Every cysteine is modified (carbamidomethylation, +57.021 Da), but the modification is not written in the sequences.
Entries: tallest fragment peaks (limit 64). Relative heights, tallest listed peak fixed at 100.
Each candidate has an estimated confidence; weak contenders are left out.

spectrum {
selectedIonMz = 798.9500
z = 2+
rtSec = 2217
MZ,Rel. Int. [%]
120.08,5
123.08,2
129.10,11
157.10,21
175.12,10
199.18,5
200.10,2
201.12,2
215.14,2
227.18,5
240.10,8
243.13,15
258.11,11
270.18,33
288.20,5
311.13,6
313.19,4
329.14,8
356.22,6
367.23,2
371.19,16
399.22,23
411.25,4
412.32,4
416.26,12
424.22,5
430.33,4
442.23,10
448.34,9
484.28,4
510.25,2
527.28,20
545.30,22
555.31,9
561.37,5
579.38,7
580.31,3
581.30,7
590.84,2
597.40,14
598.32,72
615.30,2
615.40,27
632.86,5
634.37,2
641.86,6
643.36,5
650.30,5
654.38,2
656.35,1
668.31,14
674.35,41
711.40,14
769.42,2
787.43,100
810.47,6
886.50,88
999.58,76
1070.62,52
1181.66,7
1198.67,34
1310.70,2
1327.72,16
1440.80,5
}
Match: [Carbamyl]-LLEQALVIEEQLR
Estimated probability: 99%
PTMs: carbamylation on the N-terminus
Theoretical neutral mass: 1595.8883 Da
Precursor error: -1.8 ppm
Matched intensity: 81%
Cleavages seen: 12 of 12
Order taken from the database: none
Peak annotations:
- a1, 129.10
- b1, 157.10
- y1, 175.12
- internal QA, 200.10
- internal LE-CO, 215.14
- internal EQ-H2O, 240.10
- internal LE, 243.13
- internal EQ, 258.11
- b2, 270.18
- y2, 288.20
- internal EQA-H2O, 311.13
- internal QAL, 313.19
- internal EQA, 329.14
- internal LEQ, 371.19
- b3, 399.22
- y3, 416.26
- internal LEQA, 442.23
- b4-NH3, 510.25
- b4, 527.28
- y4, 545.30
- b5-H2O, 580.31
- y10-H2O²⁺, 590.84
- b5, 598.32
- y5, 674.35
- b6, 711.40
- y6-H2O, 769.42
- y6, 787.43
- b7, 810.47
- y7, 886.50
- y8, 999.58
- y9, 1070.62
- y10, 1198.67
- y11-NH3, 1310.70
- y11, 1327.72
- y12, 1440.80

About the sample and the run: Sample from Homo sapiens. Conditions of this sample: run type: fraction series; strain: HEK293; material: cells; fraction: 03. The protease used was trypsin. Spectra were acquired by HCD fragmentation.